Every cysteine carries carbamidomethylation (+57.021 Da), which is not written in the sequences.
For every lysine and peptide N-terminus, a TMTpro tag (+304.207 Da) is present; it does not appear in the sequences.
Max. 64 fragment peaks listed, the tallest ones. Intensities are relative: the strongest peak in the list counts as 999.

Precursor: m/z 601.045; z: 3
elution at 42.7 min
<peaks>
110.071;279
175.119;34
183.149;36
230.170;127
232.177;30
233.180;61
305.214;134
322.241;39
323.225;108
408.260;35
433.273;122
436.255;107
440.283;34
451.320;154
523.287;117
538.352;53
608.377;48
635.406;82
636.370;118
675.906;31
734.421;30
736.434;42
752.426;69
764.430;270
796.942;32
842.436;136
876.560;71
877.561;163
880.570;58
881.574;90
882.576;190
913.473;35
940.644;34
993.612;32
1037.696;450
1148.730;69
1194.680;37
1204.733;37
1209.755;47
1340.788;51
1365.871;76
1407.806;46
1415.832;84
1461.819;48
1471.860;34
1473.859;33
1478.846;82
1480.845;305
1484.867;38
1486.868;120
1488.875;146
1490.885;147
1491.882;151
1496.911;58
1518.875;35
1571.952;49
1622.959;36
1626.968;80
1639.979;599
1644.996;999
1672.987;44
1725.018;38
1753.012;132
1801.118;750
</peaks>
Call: MSIQPGKK
Conf.: 99%
Other contenders: n/a
Mods: only the fixed ones
Calculated monoisotopic mass: 1800.1113 Da
Matched intensity: 31%
Bonds covered: 6 of 7
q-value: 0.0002
Measured neutral mass: 1800.113 Da
Residues whose order the peaks leave open: G6-K7
Peak labels:
| m/z | ion |
|---|---|
| 305.214 | whole tag |
| 408.260 | a1 |
| 436.255 | b1 |
| 451.320 | y1 |
| 523.287 | b2 |
| 608.377 | a3 |
| 636.370 | b3 |
| 675.906 | b7(2+) |
| 736.434 | a4 |
| 764.430 | b4 |
| 940.644 | y3 |
| 1037.696 | y4 |
| 1148.730 | y5-NH3 |
| 1365.871 | y7 |
| 1801.118 | prec |

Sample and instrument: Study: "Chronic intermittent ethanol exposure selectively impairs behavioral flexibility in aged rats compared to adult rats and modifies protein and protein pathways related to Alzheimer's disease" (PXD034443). The biological material was derived from Rattus norvegicus. Sample details: material: hippocampus; time: young adult (8 weeks old at start); tmt mix: ethanol gavage and water gavage rats; fraction: 21. Proteolysis was carried out with trypsin. Mass spectrometer used: Q Exactive HF.